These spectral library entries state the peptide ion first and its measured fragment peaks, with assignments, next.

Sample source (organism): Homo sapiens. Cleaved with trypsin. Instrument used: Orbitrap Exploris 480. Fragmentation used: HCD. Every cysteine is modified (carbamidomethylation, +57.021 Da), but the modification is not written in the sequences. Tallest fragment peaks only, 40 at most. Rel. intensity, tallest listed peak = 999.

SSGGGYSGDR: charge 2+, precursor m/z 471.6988
120.081; 250
129.066; 132
129.102; 736
130.086; 204
136.076; 172 (immonium Y)
141.065; 83
141.102; 78
147.077; 215 (a2)
147.113; 360
155.081; 96
158.093; 85 (y1-NH3)
173.092; 135
175.072; 104 (b2)
175.119; 461 (y1)
186.087; 96
189.087; 130
201.087; 91
204.134; 83
228.524; 132
257.138; 476
275.171; 81
285.134; 385
300.663; 122
332.193; 500
434.201; 174 (y4)
437.215; 98
455.224; 152
463.219; 77
501.278; 103
531.267; 79
602.302; 84
616.321; 79
642.286; 77
654.279; 102 (y6)
659.322; 999
698.387; 110
711.302; 127 (y7)
768.325; 356 (y8)
769.311; 109
806.390; 767
Posterior probability: 99%

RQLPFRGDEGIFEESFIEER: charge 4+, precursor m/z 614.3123
120.081; 999 (immonium F)
129.102; 277
130.086; 139
136.076; 447
147.113; 259
159.112; 205
169.097; 121
169.133; 118
175.120; 178 (y1)
187.108; 259
228.494; 265
228.527; 522
260.196; 116
298.141; 150
304.163; 159 (y2)
433.205; 205 (y3)
448.286; 115
502.325; 199
546.291; 230 (y4)
578.799; 325 (b10++)
602.718; 108
608.050; 139
621.341; 353
635.339; 527 (b11++)
693.357; 192 (y5)
694.873; 150
708.875; 322 (b12++)
773.397; 272 (b13++)
773.894; 325 (b13++ iso1)
780.389; 215 (y6)
785.514; 711
837.919; 147 (b14++)
872.433; 184 (b15-H2O++)
881.466; 187
896.542; 150
909.435; 129 (y7)
913.573; 305
1042.617; 263
1129.636; 424
1130.658; 161
Posterior probability: 90%